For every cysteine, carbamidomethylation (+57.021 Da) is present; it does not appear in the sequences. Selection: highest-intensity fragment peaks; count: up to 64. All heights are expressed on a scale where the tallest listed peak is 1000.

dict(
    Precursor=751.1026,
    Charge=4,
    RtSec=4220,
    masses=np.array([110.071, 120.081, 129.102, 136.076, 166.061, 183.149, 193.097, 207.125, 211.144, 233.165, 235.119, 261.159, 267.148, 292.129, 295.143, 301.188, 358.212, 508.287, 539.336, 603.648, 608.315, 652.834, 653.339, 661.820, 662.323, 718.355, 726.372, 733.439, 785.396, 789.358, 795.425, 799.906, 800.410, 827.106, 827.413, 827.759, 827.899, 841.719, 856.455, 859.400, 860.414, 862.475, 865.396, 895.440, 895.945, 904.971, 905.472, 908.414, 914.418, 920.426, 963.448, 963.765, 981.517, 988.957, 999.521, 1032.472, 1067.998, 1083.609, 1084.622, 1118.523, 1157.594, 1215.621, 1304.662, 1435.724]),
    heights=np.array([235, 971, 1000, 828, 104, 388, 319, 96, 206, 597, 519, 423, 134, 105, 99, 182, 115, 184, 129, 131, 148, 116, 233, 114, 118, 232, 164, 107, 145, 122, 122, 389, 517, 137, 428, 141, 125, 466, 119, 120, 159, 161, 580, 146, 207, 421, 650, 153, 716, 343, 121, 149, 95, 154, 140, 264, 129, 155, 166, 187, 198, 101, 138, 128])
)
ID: IFFAGTETASHWSGYMEGAVEAGERAAR (90%)
Modifications: none; Formula: C132H193N37O42S; Precursor mass error: -0.4 ppm; Bond coverage: 10 of 27; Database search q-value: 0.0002; Species: Mus musculus; Neutral mass: 3000.381 Da
Fragment assignments:
110.071: immonium H
120.081: immonium F
136.076: immonium Y
233.165: a2
261.159: b2
608.315: y12^2
841.719: y24^3
865.396: y25^3
914.418: y26^3
920.426: y17^2
963.448: y27^3
988.957: y18^2
1032.472: y19^2
1067.998: y20^2
1118.523: y21^2
1215.621: y12

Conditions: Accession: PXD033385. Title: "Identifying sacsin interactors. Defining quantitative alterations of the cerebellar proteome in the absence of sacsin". The study covers Homo sapiens and Mus musculus. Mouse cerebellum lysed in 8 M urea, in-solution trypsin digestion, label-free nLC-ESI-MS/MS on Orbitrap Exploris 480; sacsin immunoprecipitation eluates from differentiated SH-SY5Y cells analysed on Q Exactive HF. Experimental condition: strain: C57BL/6; material: cerebellum; genotype: wild type; extract: whole tissue lysate (8 M urea); method: Orbitrap Exploris 480. The protease here was trypsin. The technique used to fragment the peptides was HCD.